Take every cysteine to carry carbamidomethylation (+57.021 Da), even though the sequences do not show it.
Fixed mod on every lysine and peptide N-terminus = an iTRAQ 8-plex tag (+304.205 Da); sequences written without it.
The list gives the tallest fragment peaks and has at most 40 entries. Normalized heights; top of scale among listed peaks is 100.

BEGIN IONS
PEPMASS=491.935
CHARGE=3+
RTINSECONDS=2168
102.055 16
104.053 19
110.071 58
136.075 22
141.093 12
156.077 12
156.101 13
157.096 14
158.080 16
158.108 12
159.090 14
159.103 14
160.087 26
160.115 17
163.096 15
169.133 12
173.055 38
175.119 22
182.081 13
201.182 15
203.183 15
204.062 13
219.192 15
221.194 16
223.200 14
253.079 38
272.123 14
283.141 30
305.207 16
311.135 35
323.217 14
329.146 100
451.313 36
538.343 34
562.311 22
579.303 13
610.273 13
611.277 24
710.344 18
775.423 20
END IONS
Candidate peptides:
1) EAGHPVFAWR (confidence 0.40)
Assigned peaks: 102.06 immonium E | 110.07 immonium H | 159.09 immonium W | 175.12 y1 | 562.31 b3 | 579.30 y4 | 775.42 y6

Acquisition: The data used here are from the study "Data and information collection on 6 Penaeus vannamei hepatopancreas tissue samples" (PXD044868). The sample was obtained from Penaeus vannamei. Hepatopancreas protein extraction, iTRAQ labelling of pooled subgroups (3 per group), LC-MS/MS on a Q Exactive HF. Cleavage enzyme: trypsin. For these measurements the instrument was Q Exactive HF.